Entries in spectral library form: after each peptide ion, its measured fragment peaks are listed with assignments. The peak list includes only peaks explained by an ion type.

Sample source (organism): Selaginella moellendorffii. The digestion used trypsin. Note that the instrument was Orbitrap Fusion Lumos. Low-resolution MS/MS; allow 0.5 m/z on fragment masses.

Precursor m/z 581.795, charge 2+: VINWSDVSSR
BEGIN PEAKS
185.25|73 [a2]
213.18|90 [b2]
327.31|100 [b3]
349.27|105 [y3]
448.32|67 [y4]
475.96|418 [y8++]
485.40|98 [a4]
513.43|149 [b4]
514.41|66 [b4 13C]
532.61|120 [y9++]
563.57|273 [y5]
564.63|132 [y5 13C]
572.57|481 [prec-H2O++]
650.45|466 [y6]
651.47|171 [y6 13C]
797.58|57 [b7-NH3]
814.60|104 [b7]
815.65|56 [b7 13C]
836.57|319 [y7]
837.62|137 [y7 13C]
950.65|999 [y8]
951.66|391 [y8 13C]
END PEAKS
Confidence in the match: secure